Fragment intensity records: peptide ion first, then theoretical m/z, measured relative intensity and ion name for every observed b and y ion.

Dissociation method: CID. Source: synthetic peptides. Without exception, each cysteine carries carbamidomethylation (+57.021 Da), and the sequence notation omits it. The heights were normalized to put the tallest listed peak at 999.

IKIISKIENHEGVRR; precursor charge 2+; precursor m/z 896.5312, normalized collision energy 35
331.220	69	y2
355.270	149	b3
468.354	103	b4
487.310	368	y4
555.386	92	b5
588.859	23	b10^2
616.353	46	y5
619.342	23	y10^2
653.380	34	b11^2
662.858	149	y11^2
683.481	149	b6
719.400	80	y12^2
731.425	23	b13^2
753.411	172	y6
775.942	299	y13^2
796.565	161	b7
809.475	321	b14^2
839.989	287	y14^2
867.454	999	y7
925.608	459	b8
996.497	103	y8
1039.651	138	b9
1109.581	115	y9
1176.710	103	b10
1237.676	34	y10
1305.753	528	b11
1324.708	80	y11
1362.774	23	b12
1461.842	69	b13
1617.943	425	b14

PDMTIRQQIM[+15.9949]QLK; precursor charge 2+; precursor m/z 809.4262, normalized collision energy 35
388.255	26	y3
535.291	102	y4
542.284	26	b9^2
615.802	77	b10^2
648.375	102	y5
679.831	256	b11^2
703.386	999	y11^2
714.360	102	b6
736.373	179	b12^2
760.900	51	y12^2
842.419	26	b7
970.477	205	b8
1083.562	256	b9
1230.597	77	b10
1358.656	51	b11

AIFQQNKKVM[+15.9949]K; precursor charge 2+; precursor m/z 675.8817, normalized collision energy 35
294.148	193	y2
332.197	35	b3
393.217	175	y3
446.258	35	y7^2
460.255	53	b4
510.287	105	y8^2
521.312	263	y4
529.311	158	b9^2
583.821	999	y9^2
588.314	105	b5
602.829	210	b10^2
640.363	88	y10^2
649.407	105	y5
702.357	53	b6
763.449	158	y6
830.452	88	b7
891.508	140	y7
958.547	263	b8
1019.567	70	y8
1057.615	386	b9
1166.635	70	y9
1204.651	18	b10

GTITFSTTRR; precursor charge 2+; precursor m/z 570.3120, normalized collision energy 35
175.119	312	y1
272.160	42	b3
310.677	62	y5^2
373.208	208	b4
384.212	125	y6^2
432.268	62	y3
434.735	375	y7^2
483.256	42	b9^2
491.277	312	y8^2
520.277	42	b5
533.315	125	y4
541.801	62	y9^2
607.309	42	b6
620.347	250	y5
708.356	62	b7
767.416	166	y6
868.464	146	y7
965.505	999	b9

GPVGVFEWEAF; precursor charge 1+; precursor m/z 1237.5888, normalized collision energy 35
410.240	30	b5
552.245	20	y4
557.308	70	b6
686.351	140	b7
828.356	80	y6
872.430	330	b8
927.425	10	y7
984.446	80	y8
1001.473	649	b9
1072.510	999	b10
1083.515	30	y9
1180.567	60	y10

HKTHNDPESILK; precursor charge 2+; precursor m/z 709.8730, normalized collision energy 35
260.197	43	y2
266.161	140	b2
367.209	32	b3
373.281	11	y3
415.699	11	b7^2
460.313	129	y4
480.220	21	b8^2
504.268	32	b4
523.736	21	b9^2
526.772	32	y9^2
577.296	43	y10^2
580.278	118	b10^2
618.311	54	b5
636.820	279	b11^2
641.344	279	y11^2
686.408	999	y6
733.338	709	b6
801.435	86	y7
830.390	21	b7
915.478	97	y8
959.433	97	b8
1046.465	21	b9
1052.537	226	y9
1153.585	612	y10
1159.549	107	b10
1272.633	43	b11
1281.680	11	y11

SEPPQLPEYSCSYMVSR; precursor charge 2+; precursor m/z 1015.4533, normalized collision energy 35
652.330	50	b6
907.416	999	y15^2
1378.577	120	y11
1491.661	20	y12

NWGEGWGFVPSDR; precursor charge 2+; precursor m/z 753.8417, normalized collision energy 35
301.130	70	b2
358.151	30	b3
474.231	999	y4
487.194	50	b4
544.215	20	b5
573.299	230	y5
696.820	70	y12^2
720.367	70	y6
730.294	100	b6
777.389	350	y7
787.316	20	b7
934.384	80	b8
963.468	70	y8
1020.490	190	y9
1033.453	440	b9
1149.532	40	y10
1206.554	250	y11
1332.564	50	b12

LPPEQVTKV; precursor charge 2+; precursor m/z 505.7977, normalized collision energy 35
211.144	160	b2
246.181	20	y2
347.229	20	y3
400.729	200	y7^2
437.239	10	b4
446.297	20	y4
447.258	40	b8^2
449.256	999	y8^2
565.298	20	b5
574.356	20	y5
664.366	60	b6
765.414	140	b7
800.451	809	y7
893.509	20	b8
897.504	20	y8

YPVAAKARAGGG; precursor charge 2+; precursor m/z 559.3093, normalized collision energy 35
261.123	160	b2
308.680	10	y7^2
344.198	30	y8^2
360.192	130	b3
379.717	110	y9^2
417.220	90	y5
429.253	340	b8^2
431.229	150	b4
464.772	50	b9^2
477.778	999	y11^2
488.258	390	y6
493.283	50	b10^2
502.266	130	b5
521.793	50	b11^2
616.353	380	y7
630.361	100	b6
687.390	519	y8
701.398	40	b7
758.427	769	y9
857.499	380	b8
954.548	20	y11

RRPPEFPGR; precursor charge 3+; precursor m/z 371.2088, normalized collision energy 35
116.574	30	y2^2
157.108	70	b2^2
165.100	160	y3^2
175.119	260	y1
232.140	230	y2
238.634	50	y4^2
254.161	230	b4^2
303.156	20	y5^2
313.210	90	b2
318.682	839	b5^2
329.193	999	y3
351.682	450	y6^2
392.217	420	b6^2
400.208	310	y7^2
410.262	20	b3
440.743	70	b7^2
469.254	789	b8^2
476.262	669	y4
478.259	420	y8^2
507.315	50	b4
605.304	60	y5
702.357	60	y6
799.410	190	y7

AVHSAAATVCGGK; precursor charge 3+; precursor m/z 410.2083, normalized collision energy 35
261.156	40	y3
304.661	30	b7^2
311.155	50	y6^2
346.673	60	y7^2
355.185	60	b8^2
382.192	20	y8^2
404.719	999	b9^2
421.186	80	y4
484.735	20	b10^2
520.255	70	y5
537.278	20	b6
608.315	30	b7
621.302	30	y6
709.363	10	b8

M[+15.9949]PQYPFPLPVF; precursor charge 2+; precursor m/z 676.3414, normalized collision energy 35
265.155	10	y2
362.207	609	y3
475.292	20	y4
536.217	90	b4
572.344	200	y5
633.270	90	b5
780.339	240	b6
816.465	90	y7
990.475	999	b8
1186.597	60	b10